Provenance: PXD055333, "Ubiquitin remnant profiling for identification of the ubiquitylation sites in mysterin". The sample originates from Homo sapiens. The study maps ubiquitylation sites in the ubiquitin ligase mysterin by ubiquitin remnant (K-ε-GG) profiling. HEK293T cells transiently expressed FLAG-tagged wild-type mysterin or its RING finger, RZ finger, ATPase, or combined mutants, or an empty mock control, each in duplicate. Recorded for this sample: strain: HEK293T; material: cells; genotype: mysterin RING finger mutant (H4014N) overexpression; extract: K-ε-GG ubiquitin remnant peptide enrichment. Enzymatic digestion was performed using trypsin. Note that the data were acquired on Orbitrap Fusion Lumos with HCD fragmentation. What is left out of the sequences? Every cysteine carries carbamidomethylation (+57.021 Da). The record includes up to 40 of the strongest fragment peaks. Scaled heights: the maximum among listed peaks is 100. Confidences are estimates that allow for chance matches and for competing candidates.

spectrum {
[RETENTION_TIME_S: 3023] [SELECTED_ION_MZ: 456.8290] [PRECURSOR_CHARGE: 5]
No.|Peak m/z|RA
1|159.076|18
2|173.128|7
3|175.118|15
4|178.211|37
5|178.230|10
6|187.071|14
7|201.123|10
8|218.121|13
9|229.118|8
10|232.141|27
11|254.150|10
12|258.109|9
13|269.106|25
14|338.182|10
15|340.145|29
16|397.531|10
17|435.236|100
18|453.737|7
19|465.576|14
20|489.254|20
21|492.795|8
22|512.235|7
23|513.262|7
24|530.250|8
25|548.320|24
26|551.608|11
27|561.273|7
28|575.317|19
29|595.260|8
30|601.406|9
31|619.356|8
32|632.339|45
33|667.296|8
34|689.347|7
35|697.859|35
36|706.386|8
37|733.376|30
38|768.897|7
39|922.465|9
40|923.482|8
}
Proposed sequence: ATVEEVDAAMNARPHK[GG]VDGR
Confidence in the match: very likely
Other candidates: -
Modifications: a diglycine remnant of ubiquitin on K16
Molecular formula: C93H154N32O33S
Calculated monoisotopic mass: 2279.1077 Da
Mass error: +0.4 ppm
Matched intensity: 38%
Bond coverage: 8 of 19
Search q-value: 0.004
Measured neutral mass: 2279.109 Da
Stretches of unproven order: A1-E5, V6-D7, A12-D18
Fragment matches:
175.118 y1
232.141 y2
575.317 y9^2+
632.339 y10^2+
697.859 y11^2+
465.576 y11^3+
733.376 y12^2+
489.254 y12^3+
768.897 y13^2+
530.250 b5
689.347 y11-17^2+
254.150 b3-18
512.235 b5-18
258.109 internal DAA